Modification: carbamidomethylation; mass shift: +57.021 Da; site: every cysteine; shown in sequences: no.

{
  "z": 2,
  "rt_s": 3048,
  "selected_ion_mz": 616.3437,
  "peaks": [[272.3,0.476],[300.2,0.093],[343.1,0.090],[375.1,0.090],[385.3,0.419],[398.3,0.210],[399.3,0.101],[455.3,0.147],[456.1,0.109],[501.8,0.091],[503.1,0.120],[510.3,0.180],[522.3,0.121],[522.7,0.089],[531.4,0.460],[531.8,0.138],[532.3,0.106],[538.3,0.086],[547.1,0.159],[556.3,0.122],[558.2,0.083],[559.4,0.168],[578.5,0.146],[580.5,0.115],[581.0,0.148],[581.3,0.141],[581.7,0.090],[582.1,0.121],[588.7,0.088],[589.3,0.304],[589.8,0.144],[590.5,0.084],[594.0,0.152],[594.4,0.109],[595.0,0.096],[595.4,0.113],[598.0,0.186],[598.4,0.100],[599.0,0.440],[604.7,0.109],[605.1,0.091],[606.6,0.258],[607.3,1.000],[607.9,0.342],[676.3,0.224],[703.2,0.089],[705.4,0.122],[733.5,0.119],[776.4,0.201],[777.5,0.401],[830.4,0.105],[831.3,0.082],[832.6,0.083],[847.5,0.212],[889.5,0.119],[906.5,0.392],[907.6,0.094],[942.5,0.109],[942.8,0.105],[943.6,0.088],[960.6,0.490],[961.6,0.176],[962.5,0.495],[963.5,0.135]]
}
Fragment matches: 272.3 y2; 385.3 y3; 455.3 b5; 531.4 y10++; 538.3 b6-H2O; 556.3 b6; 589.3 y5; 607.3 precursor-H2O++; 676.3 y6; 777.5 y7; 830.4 b9-NH3; 847.5 b9; 942.5 b10-H2O; 960.6 b10; 961.6 b10 isotope; 962.5 y9; 963.5 y9 isotope
Possible peptides:
  GLVGQTSGFLPR	99%
Mods: none; Share of listed intensity explained: 45%; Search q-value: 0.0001

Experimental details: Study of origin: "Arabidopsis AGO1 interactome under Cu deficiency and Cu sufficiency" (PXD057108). Biological source: Arabidopsis thaliana. Experimental condition: strain: Col-0; material: seedlings; time: 12 days growth; extract: Strep-Tactin affinity purification of TST-AGO1 complexes. enzyme=trypsin. How were the spectra acquired? On Orbitrap Fusion, using CID. MS2 resolution: low (0.5 m/z tolerance).